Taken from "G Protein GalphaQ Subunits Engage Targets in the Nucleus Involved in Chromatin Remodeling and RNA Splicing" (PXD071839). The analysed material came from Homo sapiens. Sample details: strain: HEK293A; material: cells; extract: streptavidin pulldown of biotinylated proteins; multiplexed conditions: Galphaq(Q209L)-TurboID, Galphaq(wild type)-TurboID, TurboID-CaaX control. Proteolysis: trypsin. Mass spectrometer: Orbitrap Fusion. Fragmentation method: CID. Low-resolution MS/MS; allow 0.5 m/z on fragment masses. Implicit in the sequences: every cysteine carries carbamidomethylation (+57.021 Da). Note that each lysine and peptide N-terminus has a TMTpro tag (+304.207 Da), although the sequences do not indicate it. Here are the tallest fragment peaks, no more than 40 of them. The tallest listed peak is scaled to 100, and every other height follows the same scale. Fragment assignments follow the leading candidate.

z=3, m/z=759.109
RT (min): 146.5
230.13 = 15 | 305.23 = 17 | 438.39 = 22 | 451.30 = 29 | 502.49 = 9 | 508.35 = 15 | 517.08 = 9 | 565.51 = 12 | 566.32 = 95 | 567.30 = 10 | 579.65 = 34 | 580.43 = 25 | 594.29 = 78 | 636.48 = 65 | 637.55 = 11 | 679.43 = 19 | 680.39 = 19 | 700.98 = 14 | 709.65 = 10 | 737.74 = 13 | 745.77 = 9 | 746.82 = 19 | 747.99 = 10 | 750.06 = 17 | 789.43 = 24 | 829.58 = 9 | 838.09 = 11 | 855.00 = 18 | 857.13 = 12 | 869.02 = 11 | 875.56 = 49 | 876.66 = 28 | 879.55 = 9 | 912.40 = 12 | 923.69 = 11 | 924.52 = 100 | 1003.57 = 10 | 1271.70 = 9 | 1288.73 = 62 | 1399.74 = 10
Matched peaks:
- y(1), 451.30
- y(2), 566.32
- y(3), 679.43
- y(5), 875.56
- y(5)²⁺, 438.39
- y(6), 1003.57
- y(6)²⁺, 502.49
- y(10)²⁺, 709.65
- b(7)²⁺, 579.65
- b(8), 1271.70
- b(8)²⁺, 636.48
- b(9), 1399.74
- b(12)²⁺, 855.00
- b(13)²⁺, 912.40
- b(11)-H2O²⁺, 789.43
- y(2) M+1, 567.30
- y(5) M+1, 876.66
Candidate: YEFLMLGIQPVIDK via the M+1 peak - 85%
Chemical formula: C95[13C]14H174N18[15N]4O27S | Theoretical neutral mass: 2273.2991 Da | Intensity explained: 47% | Neutral mass: 2274.305 Da (M+1 peak) | Order not shown by the fragments: Y1-L4, M5-G7, P10-V11